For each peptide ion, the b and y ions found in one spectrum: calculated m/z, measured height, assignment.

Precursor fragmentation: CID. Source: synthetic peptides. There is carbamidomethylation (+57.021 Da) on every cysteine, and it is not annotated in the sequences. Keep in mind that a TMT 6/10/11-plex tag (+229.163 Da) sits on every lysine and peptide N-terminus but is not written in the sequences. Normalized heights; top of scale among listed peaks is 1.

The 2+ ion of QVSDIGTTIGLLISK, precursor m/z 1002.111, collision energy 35
358.229, 0.180 "b1";
376.276, 0.140 "y1";
457.297, 0.140 "b2";
463.308, 0.300 "y2";
544.329, 0.090 "b3";
576.392, 0.200 "y3";
587.884, 0.010 "y9^2+";
659.356, 1.000 "b4";
689.476, 0.210 "y4";
772.440, 0.300 "b5";
802.560, 0.080 "y5";
823.500, 0.020 "y14^2+";
829.462, 0.160 "b6";
859.581, 0.490 "y6";
930.509, 0.130 "b7";
972.665, 0.170 "y7";
1031.557, 0.110 "b8";
1073.713, 0.170 "y8";
1144.641, 0.130 "b9";
1174.761, 0.100 "y9";
1201.663, 0.140 "b10";
1231.782, 0.480 "y10";
1314.747, 0.170 "b11";
1344.866, 0.450 "y11";
1427.831, 0.160 "b12";
1459.893, 0.070 "y12";
1540.915, 0.120 "b13";
1546.925, 0.180 "y13";
1627.947, 0.050 "b14";
1645.994, 0.110 "y14"

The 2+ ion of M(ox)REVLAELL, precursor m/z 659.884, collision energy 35
245.186, 0.080 "y2";
374.229, 0.020 "y3";
377.206, 0.020 "b1";
381.212, 0.020 "b4^2+";
437.755, 0.050 "b5^2+";
445.266, 0.010 "y4";
473.273, 0.160 "b6^2+";
533.307, 0.020 "b2";
537.794, 0.920 "b7^2+";
558.350, 0.030 "y5";
594.336, 1.000 "b8^2+";
761.418, 0.050 "b4";
874.502, 0.060 "b5";
942.562, 0.040 "y8";
945.539, 0.090 "b6";
1074.582, 0.160 "b7";
1187.666, 0.020 "b8"

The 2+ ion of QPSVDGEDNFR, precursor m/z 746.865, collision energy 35
322.187, 0.020 "y2";
358.229, 0.770 "b1";
436.230, 0.580 "y3";
455.282, 0.010 "b2";
542.314, 0.060 "b3";
551.257, 0.180 "y4";
568.254, 0.020 "y10^2+";
641.382, 0.110 "b4";
737.321, 0.880 "y6";
756.409, 0.810 "b5";
813.430, 0.030 "b6";
852.348, 0.080 "y7";
942.473, 0.170 "b7";
951.417, 0.030 "y8";
1038.449, 0.030 "y9";
1057.500, 0.460 "b8";
1135.501, 1.000 "y10";
1171.543, 0.050 "b9";
1318.611, 0.050 "b10"

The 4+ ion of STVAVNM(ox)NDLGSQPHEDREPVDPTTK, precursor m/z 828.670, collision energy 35
338.216, 0.020 "y4^2+";
376.276, 0.020 "y1";
477.323, 0.020 "y2";
493.790, 0.010 "y7^2+";
517.318, 0.060 "b3";
578.371, 0.020 "y3";
583.970, 0.050 "y13^3+";
588.355, 0.090 "b4";
636.361, 0.040 "y9^2+";
655.667, 0.020 "y15^3+";
675.424, 0.690 "y4";
687.424, 0.170 "b5";
693.875, 0.030 "y10^2+";
712.369, 0.100 "y17^3+";
733.022, 0.010 "b18^3+";
750.711, 0.020 "y18^3+";
758.396, 0.040 "y11^2+";
776.036, 0.060 "b19^3+";
788.726, 0.020 "y19^3+";
790.451, 0.050 "y5";
801.467, 0.060 "b6";
808.387, 0.120 "b20^3+";
841.410, 0.040 "b21^3+";
875.452, 0.390 "y13^2+";
879.752, 1.000 "b22^3+";
898.944, 0.020 "b15^2+";
932.454, 0.030 "y23^3+";
939.481, 0.020 "y14^2+";
945.785, 0.020 "b24^3+";
948.502, 0.020 "b7";
963.465, 0.030 "b16^2+";
979.468, 0.010 "b25^3+";
982.997, 0.060 "y15^2+";
986.572, 0.020 "y7";
1011.508, 0.190 "y16^2+";
1020.978, 0.030 "b17^2+";
1062.545, 0.010 "b8";
1068.050, 0.040 "y17^2+";
1125.564, 0.030 "y18^2+";
1163.550, 0.030 "b19^2+";
1177.572, 0.060 "b9";
1182.585, 0.030 "y19^2+";
1261.611, 0.010 "b21^2+";
1290.656, 0.030 "b10";
1319.124, 0.030 "b22^2+";
1347.678, 0.030 "b11";
1562.768, 0.020 "b13"

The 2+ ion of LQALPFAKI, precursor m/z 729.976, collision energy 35
343.254, 0.140 "b1";
471.313, 0.210 "b2";
489.360, 0.080 "y2";
542.350, 0.430 "b3";
560.397, 0.070 "y3";
655.434, 0.750 "b4";
664.429, 0.260 "b8^2+";
707.465, 0.050 "y4";
804.518, 1.000 "y5";
899.555, 0.040 "b6";
917.602, 0.160 "y6";
970.592, 0.040 "b7";
988.639, 0.160 "y7";
1116.698, 0.160 "y8"